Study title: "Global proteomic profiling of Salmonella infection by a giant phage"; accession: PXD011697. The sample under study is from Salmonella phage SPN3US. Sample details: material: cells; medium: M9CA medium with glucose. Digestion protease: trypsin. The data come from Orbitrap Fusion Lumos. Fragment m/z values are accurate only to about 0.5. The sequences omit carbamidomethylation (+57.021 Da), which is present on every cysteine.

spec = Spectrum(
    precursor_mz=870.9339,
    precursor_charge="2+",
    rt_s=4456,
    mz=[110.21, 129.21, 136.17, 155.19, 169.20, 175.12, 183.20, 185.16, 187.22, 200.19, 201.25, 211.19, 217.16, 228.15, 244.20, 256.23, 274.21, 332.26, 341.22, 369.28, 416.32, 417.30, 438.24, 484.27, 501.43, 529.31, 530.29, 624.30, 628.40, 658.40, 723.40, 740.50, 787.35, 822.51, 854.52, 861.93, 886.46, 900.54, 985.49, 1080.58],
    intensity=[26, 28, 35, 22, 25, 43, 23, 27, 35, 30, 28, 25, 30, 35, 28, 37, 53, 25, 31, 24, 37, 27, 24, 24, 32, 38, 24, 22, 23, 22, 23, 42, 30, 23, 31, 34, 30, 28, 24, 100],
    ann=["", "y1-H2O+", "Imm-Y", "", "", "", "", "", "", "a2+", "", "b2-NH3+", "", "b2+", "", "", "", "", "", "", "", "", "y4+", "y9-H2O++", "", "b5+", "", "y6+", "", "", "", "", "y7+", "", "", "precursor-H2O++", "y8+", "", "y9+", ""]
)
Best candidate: VQPFGNIVVYADM[Oxidation]SGK - 0.90
Modified residues: oxidation on M13
Formula: C78H121N19O24S
Theoretical neutral mass: 1739.8553 Da
Precursor error: -1.2 ppm
Intensity explained: 30%
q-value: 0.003
Measured neutral mass: 1739.853 Da
Residues whose order the peaks leave open: V1-Q2, P3-G5, N6-I7, A11-D12, M13-K16